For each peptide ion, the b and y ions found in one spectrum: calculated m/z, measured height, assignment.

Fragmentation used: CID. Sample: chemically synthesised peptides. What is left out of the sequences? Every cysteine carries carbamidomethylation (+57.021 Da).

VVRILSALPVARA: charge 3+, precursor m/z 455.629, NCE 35
199.144[20] = b2
257.161[629] = y5^2+
313.703[50] = y6^2+
317.193[60] = y3
370.245[100] = b7^2+
416.262[60] = y4
426.787[659] = b8^2+
475.313[30] = b9^2+
513.314[999] = y5
524.847[20] = b10^2+
581.413[10] = b5
626.398[40] = y6
638.417[10] = b12^2+
739.482[170] = b7
852.567[210] = b8

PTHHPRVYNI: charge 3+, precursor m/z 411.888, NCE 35
132.102[33] = y1
237.116[50] = b4^2+
336.167[33] = b3
363.693[17] = b6^2+
381.219[117] = y6^2+
449.748[33] = y7^2+
473.226[50] = b4
494.759[100] = b8^2+
508.277[33] = y4
518.278[50] = y8^2+
551.781[999] = b9^2+
568.802[50] = y9^2+
761.430[33] = y6

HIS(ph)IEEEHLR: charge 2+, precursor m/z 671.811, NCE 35
251.150[899] = b2
288.203[120] = y2
342.177[60] = y5^2+
395.163[40] = b6^2+
406.698[10] = y6^2+
418.149[60] = b3
425.262[410] = y3
459.684[50] = b7^2+
463.241[10] = y7^2+
528.213[70] = b8^2+
531.233[100] = b4
546.740[30] = y8^2+
554.305[999] = y4
584.755[60] = b9^2+
603.282[120] = y9^2+
660.275[280] = b5
683.347[300] = y5
789.318[150] = b6
812.390[579] = y6
918.360[130] = b7
925.474[629] = y7
1055.419[50] = b8
1092.472[589] = y8
1168.503[80] = b9
1205.556[20] = y9

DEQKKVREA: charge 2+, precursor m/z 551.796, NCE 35
245.077[141] = b2
301.685[22] = y5^2+
365.732[54] = y6^2+
373.135[152] = b3
375.199[358] = y3
429.761[326] = y7^2+
442.751[195] = b7^2+
474.267[706] = y4
494.283[673] = y8^2+
501.230[65] = b4
507.272[337] = b8^2+
602.362[999] = y5
629.325[109] = b5
728.394[130] = b6
730.457[456] = y6
858.516[76] = y7
884.495[22] = b7

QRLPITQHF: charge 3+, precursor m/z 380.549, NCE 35
166.086[918] = y1
199.629[41] = b3^2+
216.106[10] = y3^2+
248.156[449] = b4^2+
266.629[133] = y4^2+
285.167[20] = b2
303.145[92] = y2
304.698[285] = b5^2+
323.171[41] = y5^2+
355.221[102] = b6^2+
371.698[999] = y6^2+
398.251[275] = b3
419.251[31] = b7^2+
428.240[41] = y7^2+
431.204[71] = y3
487.780[153] = b8^2+
495.304[41] = b4
506.290[31] = y8^2+
532.251[897] = y4
608.388[51] = b5
645.336[51] = y5

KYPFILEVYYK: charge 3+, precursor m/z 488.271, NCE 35
147.113[30] = y1
237.123[20] = y3^2+
268.647[10] = b4^2+
286.658[80] = y4^2+
292.166[30] = b2
310.176[140] = y2
325.189[170] = b5^2+
351.179[130] = y5^2+
381.731[809] = b6^2+
389.218[60] = b3
407.721[689] = y6^2+
446.252[430] = b7^2+
464.263[50] = y7^2+
473.239[400] = y3
495.787[60] = b8^2+
536.287[470] = b4
537.797[200] = y8^2+
572.308[569] = y4
577.318[180] = b9^2+
586.324[70] = y9^2+
649.371[999] = b5
658.850[150] = b10^2+
667.855[20] = y10^2+
701.350[919] = y5
762.455[180] = b6
814.435[390] = y6
891.497[100] = b7

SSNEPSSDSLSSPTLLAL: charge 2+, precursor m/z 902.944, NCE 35
316.223[60] = y3
429.307[60] = y4
602.242[20] = b6
627.408[549] = y6
689.274[50] = b7
714.440[999] = y7
801.472[549] = y8
804.301[40] = b8
891.333[70] = b9
914.556[40] = y9
1001.588[10] = y10
1091.449[899] = b11
1116.615[20] = y11
1178.481[549] = b12
1376.581[10] = b14
1489.665[120] = b15
1602.749[100] = b16

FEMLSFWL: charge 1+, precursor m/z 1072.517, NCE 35
408.159[50] = b3
465.250[20] = y3
521.243[40] = b4
552.282[30] = y4
608.275[60] = b5
665.366[50] = y5
755.343[270] = b6
796.406[70] = y6
925.449[10] = y7
941.423[999] = b7

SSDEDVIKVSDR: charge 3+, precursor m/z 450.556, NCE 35
175.071[70] = b2
302.674[20] = y5^2+
377.178[20] = y3
408.751[40] = y7^2+
466.264[30] = y8^2+
476.246[20] = y4
530.785[60] = y9^2+
588.299[999] = y10^2+
631.815[150] = y11^2+
633.236[20] = b6

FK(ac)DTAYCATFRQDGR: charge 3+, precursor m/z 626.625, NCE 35
232.140[50] = y2
318.181[100] = b2
433.208[50] = b3
534.256[10] = b4
555.759[20] = y9^2+
605.293[20] = b5
637.291[80] = y10^2+
672.809[90] = y11^2+
723.333[190] = y12^2+
768.356[20] = b6
780.847[999] = y13^2+
823.867[110] = b13^2+
865.899[90] = y14^2+

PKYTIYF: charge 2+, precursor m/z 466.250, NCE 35
166.086[470] = y1
226.155[100] = b2
329.150[769] = y2
383.710[170] = b6^2+
389.218[50] = b3
442.234[30] = y3
490.266[70] = b4
543.281[10] = y4
603.350[619] = b5
706.345[90] = y5
766.413[999] = b6
834.440[50] = y6

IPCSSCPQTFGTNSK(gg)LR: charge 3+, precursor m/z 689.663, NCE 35
211.144[10] = b2
265.674[10] = y3^2+
288.203[80] = y2
309.190[50] = y4^2+
366.212[10] = y5^2+
371.175[50] = b3
416.735[50] = y6^2+
445.246[90] = y7^2+
458.207[20] = b4
518.780[60] = y8^2+
530.341[130] = y3
545.239[40] = b5
569.304[100] = y9^2+
617.373[230] = y4
633.333[110] = y10^2+
681.860[220] = y11^2+
705.269[240] = b6
731.416[230] = y5
761.875[70] = y12^2+
802.322[20] = b7
805.391[30] = y13^2+
832.464[160] = y6
848.907[40] = y14^2+
889.485[410] = y7
890.393[310] = b15^2+
928.923[999] = y15^2+
930.381[539] = b8
946.935[40] = b16^2+
977.449[60] = y16^2+
1031.428[160] = b9
1036.553[170] = y8
1137.601[70] = y9
1178.497[50] = b10
1235.518[10] = b11
1336.566[10] = b12

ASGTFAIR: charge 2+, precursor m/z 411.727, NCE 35
159.076[280] = b2
175.119[160] = y1
216.098[10] = b3
253.658[10] = y4^2+
288.203[150] = y2
317.146[280] = b4
332.692[90] = y6^2+
359.240[300] = y3
376.208[150] = y7^2+
464.214[120] = b5
506.309[609] = y4
535.251[50] = b6
607.356[130] = y5
648.335[100] = b7
664.378[999] = y6
751.410[70] = y7

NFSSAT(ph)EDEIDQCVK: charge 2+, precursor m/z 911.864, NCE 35
262.119[30] = b2
349.151[190] = b3
406.212[200] = y3
436.183[20] = b4
446.216[20] = y7^2+
503.729[20] = y8^2+
507.220[60] = b5
534.270[250] = y4
568.250[20] = y9^2+
649.297[999] = y5
658.757[20] = y10^2+
694.276[90] = y11^2+
737.792[30] = y12^2+
762.381[350] = y6
781.308[300] = y13^2+
817.276[70] = b7
854.842[220] = y14^2+
891.424[230] = y7
932.303[100] = b8
1006.451[450] = y8
1061.346[90] = b9
1135.494[130] = y9
1174.430[200] = b10
1289.457[150] = b11
1316.508[150] = y10
1387.545[70] = y11
1417.516[50] = b12
1474.577[150] = y12
1561.609[130] = y13
1577.546[20] = b13
1676.615[80] = b14